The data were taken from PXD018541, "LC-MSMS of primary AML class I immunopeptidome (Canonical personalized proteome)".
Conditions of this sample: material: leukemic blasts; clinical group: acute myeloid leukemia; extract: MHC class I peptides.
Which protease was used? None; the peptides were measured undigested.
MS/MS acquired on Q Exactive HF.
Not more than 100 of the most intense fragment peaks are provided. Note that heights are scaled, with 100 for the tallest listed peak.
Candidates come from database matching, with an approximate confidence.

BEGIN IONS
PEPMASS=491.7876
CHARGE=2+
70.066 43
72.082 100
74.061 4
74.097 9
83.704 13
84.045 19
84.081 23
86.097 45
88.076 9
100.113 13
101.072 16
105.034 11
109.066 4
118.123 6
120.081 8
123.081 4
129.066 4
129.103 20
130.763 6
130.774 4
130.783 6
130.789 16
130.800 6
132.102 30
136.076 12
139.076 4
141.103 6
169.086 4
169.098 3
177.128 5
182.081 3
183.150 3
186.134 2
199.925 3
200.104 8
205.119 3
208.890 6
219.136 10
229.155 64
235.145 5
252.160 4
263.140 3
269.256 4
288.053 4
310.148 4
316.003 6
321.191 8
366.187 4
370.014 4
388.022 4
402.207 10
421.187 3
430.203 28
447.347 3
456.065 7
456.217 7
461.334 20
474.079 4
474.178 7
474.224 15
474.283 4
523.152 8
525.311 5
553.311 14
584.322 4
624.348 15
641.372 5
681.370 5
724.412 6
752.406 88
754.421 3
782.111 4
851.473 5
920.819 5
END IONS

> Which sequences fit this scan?
1) APRVEAQVL (prob. 0.95)

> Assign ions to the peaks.
70.066 -> imm P, 72.082 -> imm V, 84.045 -> imm E-H2O, 86.097 -> imm L/I, 101.072 -> imm Q, 132.102 -> y_1, 141.103 -> a_2, 169.098 -> b_2, 553.311 -> b_5, 624.348 -> b_6, 681.370 -> int. PRVEAQ, 724.412 -> a_7, 752.406 -> b_7, 851.473 -> b_8